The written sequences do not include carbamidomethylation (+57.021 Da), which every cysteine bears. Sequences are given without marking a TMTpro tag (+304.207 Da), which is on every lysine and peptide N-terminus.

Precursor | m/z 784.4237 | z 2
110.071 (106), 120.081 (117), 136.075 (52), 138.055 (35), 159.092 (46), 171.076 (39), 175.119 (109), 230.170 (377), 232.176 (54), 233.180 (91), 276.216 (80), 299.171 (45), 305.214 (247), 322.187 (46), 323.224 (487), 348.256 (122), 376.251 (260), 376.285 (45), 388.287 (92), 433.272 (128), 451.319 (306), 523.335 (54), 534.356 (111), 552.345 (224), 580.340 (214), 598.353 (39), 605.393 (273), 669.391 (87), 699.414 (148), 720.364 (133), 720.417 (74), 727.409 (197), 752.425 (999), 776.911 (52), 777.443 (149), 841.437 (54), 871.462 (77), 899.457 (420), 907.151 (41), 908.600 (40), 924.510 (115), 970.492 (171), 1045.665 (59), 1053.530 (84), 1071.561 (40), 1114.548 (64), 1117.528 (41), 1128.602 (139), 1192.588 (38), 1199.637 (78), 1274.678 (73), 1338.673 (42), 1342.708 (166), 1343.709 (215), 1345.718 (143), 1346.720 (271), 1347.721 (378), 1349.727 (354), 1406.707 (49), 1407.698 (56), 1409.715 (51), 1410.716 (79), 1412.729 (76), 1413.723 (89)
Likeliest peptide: AGFFGDAM[Oxidation]K
Confidence: very strong, 99%
Other contenders: none
Formula: C59[13C]14H112N12[15N]4O19S; Theoretical neutral mass: 1566.8361 Da; Share of listed intensity explained: 53%; Cleavages seen: 7 of 8; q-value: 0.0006; Protein: Basement membrane-specific heparan sulfate proteoglycan core protein (HSPG2, P98160); Position in protein: 797-805; Protein's organism: Homo sapiens; Order taken from the database: G5-D6
Identified fragments:
ion	m/z
y1	451.319
y2	598.353
y3	669.391
y5	841.437
y8	1192.588
b1	376.251
b2	433.272
b3	580.340
b4	727.409
b6	899.457
b7	970.492
b8	1117.528
y2-CH4SO	534.356
y3-CH4SO	605.393
y4-CH4SO	720.417
y5-CH4SO	777.443
y6-CH4SO	924.510
y8-CH4SO	1128.602
b8-CH4SO	1053.530
a1	348.256
a3	552.345
a4	699.414
a6	871.462
precursor-CH4SO(2+)	752.425
F immonium	120.081
cleaved tag	305.214

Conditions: The sample material stems from Homo sapiens. The protease used was trypsin. Fragmentation was carried out by HCD, with Orbitrap Exploris 480 as the instrument.